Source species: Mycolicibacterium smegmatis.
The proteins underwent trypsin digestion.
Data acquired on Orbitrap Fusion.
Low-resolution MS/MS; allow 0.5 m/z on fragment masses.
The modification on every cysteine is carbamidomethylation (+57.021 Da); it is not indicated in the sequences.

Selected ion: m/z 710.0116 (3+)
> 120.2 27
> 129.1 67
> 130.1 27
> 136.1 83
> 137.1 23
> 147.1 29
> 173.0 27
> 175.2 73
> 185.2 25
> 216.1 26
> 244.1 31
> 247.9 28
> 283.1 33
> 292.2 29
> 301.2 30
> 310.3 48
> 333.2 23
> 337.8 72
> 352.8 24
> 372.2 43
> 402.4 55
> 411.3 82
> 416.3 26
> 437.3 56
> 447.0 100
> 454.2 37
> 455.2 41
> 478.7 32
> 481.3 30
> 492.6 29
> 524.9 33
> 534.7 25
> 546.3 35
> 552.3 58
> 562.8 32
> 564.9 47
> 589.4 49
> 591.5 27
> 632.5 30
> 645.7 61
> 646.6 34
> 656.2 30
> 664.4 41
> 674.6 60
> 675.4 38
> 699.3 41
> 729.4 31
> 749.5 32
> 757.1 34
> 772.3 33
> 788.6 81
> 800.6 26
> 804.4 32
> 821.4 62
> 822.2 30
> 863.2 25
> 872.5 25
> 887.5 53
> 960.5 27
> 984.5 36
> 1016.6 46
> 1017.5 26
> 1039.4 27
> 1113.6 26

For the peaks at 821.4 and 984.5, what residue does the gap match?
The gap equals 163.1 and corresponds to tyrosine (Y), which has a residue mass of 163.1.

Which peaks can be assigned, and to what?
a1 at 120.2; y1-H2O at 129.1; Imm-Y at 136.1; y1 at 147.1; y2-H2O at 292.2; y2 at 310.3; b5++ at 337.8; b6++ at 411.3; y3 at 447.0; b7++ at 492.6; b4 at 546.3; y6 at 788.6; b6 at 821.4; y7 at 887.5; b7 at 984.5; y8 at 1016.6; y8 13C at 1017.5

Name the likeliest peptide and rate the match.
1. M(+15.99)RLEQM(+15.99)YQEVILDHYK (99%)

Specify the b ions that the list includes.
b4, b5, b6 and b7.

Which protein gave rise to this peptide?
SUF system FeS assembly protein (MSMEI_3047, I7G8I2), residues 1 to 16.